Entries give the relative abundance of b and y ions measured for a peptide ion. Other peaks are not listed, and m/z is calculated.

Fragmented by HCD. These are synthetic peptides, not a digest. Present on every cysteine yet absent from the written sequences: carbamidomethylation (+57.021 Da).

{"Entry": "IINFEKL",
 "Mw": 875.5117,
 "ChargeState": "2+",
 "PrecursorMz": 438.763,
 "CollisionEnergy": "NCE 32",
 "ions": [[132.102, 16, "y1"], [227.175, 36, "b2"], [260.197, 96, "y2"], [341.218, 9, "b3"], [382.221, 2, "y6²⁺"], [389.239, 51, "y3"], [536.308, 28, "y4"], [650.351, 100, "y5"], [745.424, 3, "b6"], [763.435, 50, "y6"]]}

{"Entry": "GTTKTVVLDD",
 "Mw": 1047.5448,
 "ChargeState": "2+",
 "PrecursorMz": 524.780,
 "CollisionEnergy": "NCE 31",
 "ions": [[134.045, 36, "y1"], [159.076, 11, "b2"], [249.072, 100, "y2"], [362.156, 16, "y3"], [388.219, 3, "b4"], [458.261, 1, "b9²⁺"], [461.224, 1, "y4"], [489.267, 7, "b5"], [588.335, 27, "b6"], [661.340, 7, "y6"], [687.404, 64, "b7"], [789.435, 2, "y7"], [800.488, 23, "b8"], [890.483, 6, "y8"], [915.515, 8, "b9"]]}

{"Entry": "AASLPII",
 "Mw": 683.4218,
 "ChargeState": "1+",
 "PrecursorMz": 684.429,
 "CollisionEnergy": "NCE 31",
 "ions": [[143.081, 7, "b2"], [230.114, 33, "b3"], [245.186, 21, "y2"], [342.239, 100, "y3"], [343.198, 7, "b4"], [440.250, 16, "b5"], [455.323, 25, "y4"], [553.334, 8, "b6"]]}

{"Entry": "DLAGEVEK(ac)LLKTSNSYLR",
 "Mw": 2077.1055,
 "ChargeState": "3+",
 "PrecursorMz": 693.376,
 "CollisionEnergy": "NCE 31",
 "ions": [[175.119, 4, "y1"], [229.118, 36, "b2"], [300.155, 10, "b3"], [357.177, 4, "b4"], [484.762, 2, "y8²⁺"], [597.846, 2, "y10²⁺"], [652.341, 4, "y5"], [682.898, 16, "y11²⁺"], [739.373, 11, "y6"], [747.420, 18, "y12²⁺"], [796.954, 30, "y13²⁺"], [840.421, 20, "y7"], [861.475, 10, "y14²⁺"], [889.986, 73, "y15²⁺"], [925.505, 100, "y16²⁺"], [968.516, 14, "y8"], [1081.600, 17, "y9"], [1194.684, 4, "y10"]]}

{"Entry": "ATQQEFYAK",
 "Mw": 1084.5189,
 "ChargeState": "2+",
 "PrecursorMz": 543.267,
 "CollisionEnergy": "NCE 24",
 "ions": [[147.113, 22, "y1"], [173.092, 55, "b2"], [218.150, 25, "y2"], [301.151, 9, "b3"], [381.213, 29, "y3"], [429.209, 9, "b4"], [457.224, 91, "y7²⁺"], [507.748, 57, "y8²⁺"], [528.282, 30, "y4"], [558.252, 7, "b5"], [657.324, 42, "y5"], [705.320, 5, "b6"], [785.383, 100, "y6"], [868.384, 4, "b7"], [913.441, 86, "y7"], [939.421, 3, "b8"], [1014.489, 3, "y8"]]}

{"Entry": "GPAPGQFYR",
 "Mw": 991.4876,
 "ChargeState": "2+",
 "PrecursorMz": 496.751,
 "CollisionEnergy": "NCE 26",
 "ions": [[155.081, 46, "b2"], [175.119, 2, "y1"], [226.119, 39, "b3"], [323.171, 1, "b4"], [338.182, 2, "y2"], [384.195, 100, "y6²⁺"], [419.714, 8, "y7²⁺"], [468.240, 4, "y8²⁺"], [485.251, 4, "y3"], [613.309, 2, "y4"], [670.331, 9, "y5"], [767.383, 73, "y6"], [838.421, 16, "y7"]]}

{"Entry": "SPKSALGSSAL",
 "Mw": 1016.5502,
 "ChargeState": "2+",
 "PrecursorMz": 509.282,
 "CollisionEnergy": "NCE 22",
 "ions": [[132.102, 53, "y1"], [185.092, 5, "b2"], [203.139, 74, "y2"], [290.171, 26, "y3"], [313.187, 9, "b3"], [364.701, 12, "b8²⁺"], [377.203, 7, "y4"], [408.217, 65, "b9²⁺"], [434.225, 26, "y5"], [443.735, 88, "b10²⁺"], [465.766, 9, "y10²⁺"], [471.256, 12, "b5"], [547.309, 12, "y6"], [584.340, 47, "b6"], [641.362, 19, "b7"], [705.378, 7, "y8"], [728.394, 47, "b8"], [815.426, 95, "b9"], [833.473, 7, "y9"], [886.463, 100, "b10"]]}